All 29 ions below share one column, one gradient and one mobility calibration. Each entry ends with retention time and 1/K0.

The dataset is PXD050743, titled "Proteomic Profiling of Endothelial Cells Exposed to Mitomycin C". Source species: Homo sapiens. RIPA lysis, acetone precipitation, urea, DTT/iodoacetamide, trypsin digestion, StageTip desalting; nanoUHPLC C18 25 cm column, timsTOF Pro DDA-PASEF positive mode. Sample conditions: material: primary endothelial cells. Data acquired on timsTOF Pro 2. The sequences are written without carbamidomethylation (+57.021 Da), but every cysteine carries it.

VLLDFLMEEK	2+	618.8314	55.7	0.952
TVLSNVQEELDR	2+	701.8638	35.0	0.992
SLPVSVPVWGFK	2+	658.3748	55.0	0.952
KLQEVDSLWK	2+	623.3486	27.2	0.950
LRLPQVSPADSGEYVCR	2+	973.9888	31.7	1.159
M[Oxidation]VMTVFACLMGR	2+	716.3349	55.1	0.999
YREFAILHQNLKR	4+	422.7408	20.4	0.746
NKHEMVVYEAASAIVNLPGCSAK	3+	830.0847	45.7	1.065
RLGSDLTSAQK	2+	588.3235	9.7	0.917
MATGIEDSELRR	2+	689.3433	15.3	1.008
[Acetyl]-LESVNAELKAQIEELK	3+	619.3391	39.6	0.929
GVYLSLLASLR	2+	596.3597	57.1	0.961
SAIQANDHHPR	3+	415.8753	5.7	0.721
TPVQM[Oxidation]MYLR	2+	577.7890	22.8	0.915
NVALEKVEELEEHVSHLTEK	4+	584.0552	47.5	0.810
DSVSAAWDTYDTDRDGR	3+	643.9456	23.4	0.879
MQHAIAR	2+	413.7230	6.2	0.780
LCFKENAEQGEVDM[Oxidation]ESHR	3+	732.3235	13.8	0.979
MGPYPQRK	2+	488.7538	7.5	0.836
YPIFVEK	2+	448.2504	26.3	0.804
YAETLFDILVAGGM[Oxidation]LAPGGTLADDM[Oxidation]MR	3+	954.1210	62.8	1.222
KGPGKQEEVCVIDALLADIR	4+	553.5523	56.5	0.834
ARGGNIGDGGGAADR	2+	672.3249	6.2	0.944
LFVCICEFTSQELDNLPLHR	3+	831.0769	59.0	1.018
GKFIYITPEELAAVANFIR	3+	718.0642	61.6	0.985
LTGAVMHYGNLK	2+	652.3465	20.1	0.997
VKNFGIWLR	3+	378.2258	35.0	0.759
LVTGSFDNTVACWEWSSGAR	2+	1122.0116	49.2	1.215
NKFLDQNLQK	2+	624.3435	15.0	0.950